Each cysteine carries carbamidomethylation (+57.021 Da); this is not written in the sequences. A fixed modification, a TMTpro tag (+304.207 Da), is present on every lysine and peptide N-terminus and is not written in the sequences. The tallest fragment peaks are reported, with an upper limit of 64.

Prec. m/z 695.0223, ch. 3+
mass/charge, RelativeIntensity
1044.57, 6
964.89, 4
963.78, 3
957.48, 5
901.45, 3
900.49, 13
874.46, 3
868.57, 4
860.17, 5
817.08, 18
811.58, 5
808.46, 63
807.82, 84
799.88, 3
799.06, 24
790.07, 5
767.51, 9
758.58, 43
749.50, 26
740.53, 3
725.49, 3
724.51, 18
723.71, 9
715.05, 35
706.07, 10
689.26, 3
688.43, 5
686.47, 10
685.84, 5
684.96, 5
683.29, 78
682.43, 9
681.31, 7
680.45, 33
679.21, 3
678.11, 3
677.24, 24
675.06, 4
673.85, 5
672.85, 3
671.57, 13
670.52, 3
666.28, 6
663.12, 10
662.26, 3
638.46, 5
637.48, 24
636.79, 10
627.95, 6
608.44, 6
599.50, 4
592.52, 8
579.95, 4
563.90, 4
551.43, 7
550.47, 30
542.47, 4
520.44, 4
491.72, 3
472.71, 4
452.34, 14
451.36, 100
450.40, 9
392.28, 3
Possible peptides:
1) SSSGGGYGSGGGGSSSVK, probability 99%
Monoisotopic mass: 2082.0475 Da | Mass error: -1.2 ppm | Share of listed intensity explained: 57% | Cleavages seen: 10 of 17 | Taxon: Homo sapiens | Peptide ends: one end was not made by the enzyme | Order not fixed by the main ion series: S2-Y7
Fragment matches:
* 451.36 = y1
* 807.82 = b17-H2O^2
* 758.58 = b16-H2O^2
* 715.05 = b15-H2O^2
* 680.45 = b5 or b14^2
* 550.47 = y2
* 637.48 = y3
* 817.08 = b17^2
* 724.51 = y4
* 452.34 = y1+i
* 671.57 = b14-H2O^2
* 900.49 = b7
* 636.79 = b13^2
* 723.71 = b15^2
* 767.51 = b16^2
* 592.52 = y11^2
* 1044.57 = b9
* 638.46 = y3+i
* 811.58 = y5
* 957.48 = b8
* 520.44 = y9^2
* 563.90 = y10^2
* 868.57 = y6
* 392.28 = b1
* 901.45 = b7+i
* 725.49 = y4+i

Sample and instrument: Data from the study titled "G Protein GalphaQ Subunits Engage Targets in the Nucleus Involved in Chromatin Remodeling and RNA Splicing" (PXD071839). Material from Homo sapiens was analysed. Conditions of this sample: strain: HEK293A; material: cells; extract: streptavidin pulldown of biotinylated proteins; multiplexed conditions: Galphaq(Q209L)-TurboID, Galphaq(wild type)-TurboID, TurboID-CaaX control. Protease for the digest: trypsin. Instrument: Orbitrap Fusion (fragmentation by CID). Fragment m/z values are accurate only to about 0.5.